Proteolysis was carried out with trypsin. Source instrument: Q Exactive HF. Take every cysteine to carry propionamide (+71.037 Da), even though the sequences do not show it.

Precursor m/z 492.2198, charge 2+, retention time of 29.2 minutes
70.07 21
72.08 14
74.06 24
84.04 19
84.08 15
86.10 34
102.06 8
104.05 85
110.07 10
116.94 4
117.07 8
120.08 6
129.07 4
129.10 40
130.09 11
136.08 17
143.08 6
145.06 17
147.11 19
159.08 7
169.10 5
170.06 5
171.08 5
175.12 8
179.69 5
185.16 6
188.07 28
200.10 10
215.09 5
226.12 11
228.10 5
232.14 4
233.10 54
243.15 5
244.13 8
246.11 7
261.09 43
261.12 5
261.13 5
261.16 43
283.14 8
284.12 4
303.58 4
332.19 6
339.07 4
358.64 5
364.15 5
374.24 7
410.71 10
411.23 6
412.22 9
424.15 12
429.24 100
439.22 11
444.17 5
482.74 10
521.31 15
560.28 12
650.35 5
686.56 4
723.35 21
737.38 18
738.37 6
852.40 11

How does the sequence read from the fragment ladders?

The neutral mass calculated from the precursor m/z 492.2198 and charge 2+ is 982.425 Da.

y series read C-terminus first; origin at water plus a proton (19.018):
y1 147.11: +128.09 = K
y2 261.16: +114.05 = N
y3 332.19: +71.03 = A
y4 429.24: +97.05 = P
y5 560.28: +131.04 = M
y6 723.35: +163.07 = Y
y7 852.40: +129.05 = E
What is left from the last y ion to MH+: 131.03 = M

b series, N-terminal end first, starting from the mass of a proton (1.007):
b2 261.09: +260.08 = a gap, perhaps E + M
b3 424.15: +163.06 = Y

Peptide matched to the spectrum: MEYMPANK, computed mass 982.425 Da.

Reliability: very high, 99%
Interpreted peaks: 70.07 (imm P) | 84.04 (imm E-H2O) | 84.08 (imm K-NH3) | 102.06 (imm E) | 104.05 (imm M) | 129.10 (y1-H2O) | 130.09 (y1-NH3) | 136.08 (imm Y) | 147.11 (y1) | 169.10 (internal PA) | 233.10 (a2) | 243.15 (y2-H2O) | 244.13 (y2-NH3) | 261.09 (b2) | 261.16 (y2) | 283.14 (internal PAN) | 332.19 (y3) | 411.23 (y4-H2O) | 412.22 (y4-NH3) | 424.15 (b3) | 429.24 (y4) | 560.28 (y5) | 723.35 (y6) | 852.40 (y7)
Probably co-isolated: SGTSEFLNK [z=2] - 145.06 (b2) | 246.11 (b3) | 374.24 (y3) | 521.31 (y4) | 650.35 (y5) | 737.38 (y6)